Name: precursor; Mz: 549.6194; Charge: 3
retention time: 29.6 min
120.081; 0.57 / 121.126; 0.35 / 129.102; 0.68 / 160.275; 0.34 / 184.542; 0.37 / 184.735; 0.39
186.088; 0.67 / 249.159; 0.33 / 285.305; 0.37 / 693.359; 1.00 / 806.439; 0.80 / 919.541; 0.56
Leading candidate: GQEDINALIAESMKK [90%]
PTMs: none
Monoisotopic mass: 1645.8345 Da
Precursor mass error: +1.1 ppm
Taxon: Eubacterium maltosivorans
Neutral mass: 1645.836 Da
Residues the ladder does not order: G1-Q2, E3-A7, A10-K15
Interpreted peaks: y1-H2O+ = 129.10, b2+ = 186.09, y6+ = 693.36, y7+ = 806.44, y8+ = 919.54

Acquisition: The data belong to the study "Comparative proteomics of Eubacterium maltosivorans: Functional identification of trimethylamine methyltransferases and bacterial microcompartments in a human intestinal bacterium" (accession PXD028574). Sample species: Eubacterium maltosivorans. The enzyme used for digestion was trypsin. Acquisition: HCD on Orbitrap Exploris 480.